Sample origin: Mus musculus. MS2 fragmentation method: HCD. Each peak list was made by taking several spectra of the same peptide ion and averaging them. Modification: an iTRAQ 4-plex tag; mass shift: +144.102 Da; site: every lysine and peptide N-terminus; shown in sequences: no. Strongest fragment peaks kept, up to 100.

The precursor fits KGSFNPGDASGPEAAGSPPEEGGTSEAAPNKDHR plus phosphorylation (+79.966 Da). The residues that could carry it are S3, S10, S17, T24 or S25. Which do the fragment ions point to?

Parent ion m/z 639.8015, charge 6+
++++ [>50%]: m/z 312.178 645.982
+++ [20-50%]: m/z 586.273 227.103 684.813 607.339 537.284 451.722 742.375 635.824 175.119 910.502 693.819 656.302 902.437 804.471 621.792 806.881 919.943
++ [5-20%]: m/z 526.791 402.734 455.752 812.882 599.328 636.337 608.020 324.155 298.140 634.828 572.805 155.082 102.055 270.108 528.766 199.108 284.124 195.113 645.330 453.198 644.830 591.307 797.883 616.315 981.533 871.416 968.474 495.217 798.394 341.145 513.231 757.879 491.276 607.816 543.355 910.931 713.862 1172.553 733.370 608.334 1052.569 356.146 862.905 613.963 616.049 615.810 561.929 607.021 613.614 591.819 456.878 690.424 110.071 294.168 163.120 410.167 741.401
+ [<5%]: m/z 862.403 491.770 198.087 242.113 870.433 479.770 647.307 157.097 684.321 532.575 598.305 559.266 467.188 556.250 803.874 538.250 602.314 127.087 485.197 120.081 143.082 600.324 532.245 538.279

Answer: S3 (KGS[Phospho]FNPGDASGPEAAGSPPEEGGTSEAAPNKDHR). The fragment evidence, b5++ at 451.722, b8++ at 586.273 and b5 at 902.437, agrees with S3 but not with S10. Ion evidence (b5++ at 451.722, b8++ at 586.273 and b11++ at 693.819) fits S3, not S17. Take b5++ at 451.722, b8++ at 586.273 and y17+++ at 645.982: this evidence fits S3 and not T24.

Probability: 0.99
Annotation: 102.06 immonium E, 110.07 immonium H, 120.08 immonium F, 127.09 int. PG-CO, 143.08 int. AA, 155.08 int. PG, 175.12 y1, 195.11 int. PP, 199.11 int. PE-CO, 227.10 int. PE, 242.11 int. SGP, 270.11 int. PGD, 284.12 int. GPE, 294.17 y2-H2O, 298.14 int. PEA, 312.18 y2, 324.16 int. PPE, 341.15 int. PGDA, 356.15 int. PEE, 402.73 b5-H3PO4++, 451.72 b5++, 453.20 int. PPEE, 455.75 y6++, 479.77 b7-H3PO4++, 485.20 int. PGDASG, 491.28 y7++, 491.77 y7++ isotope, 513.23 int. PEAAGS, 526.79 y8++, 528.77 b7++, 537.28 b8-H3PO4++, 543.36 b3-H3PO4, 572.81 b9-H3PO4++, 586.27 b8++, 591.31 y9++, 591.82 y9++ isotope, 599.33 int. PNKD, 600.32 int. PNKD isotope, 616.32 b10-H3PO4++, 621.79 b9++, 634.83 y10++, 644.83 b11-H3PO4++, 645.33 b11-H3PO4++ isotope, 645.98 y17+++, 656.30 b10-H2O++, 684.81 b11-H2O++, 690.42 b4-H3PO4, 693.82 b11++, 713.86 y12++, 733.37 y13-H2O++, 742.38 y13++, 757.88 b13-H3PO4++, 804.47 b5-H3PO4, 862.40 y15-H2O++, 862.91 y15-NH3++, 871.42 y15++, 902.44 b5, 910.50 y6, 910.93 y16-H2O++, 919.94 y16++, 968.47 y17++, 981.53 y7, 1052.57 y8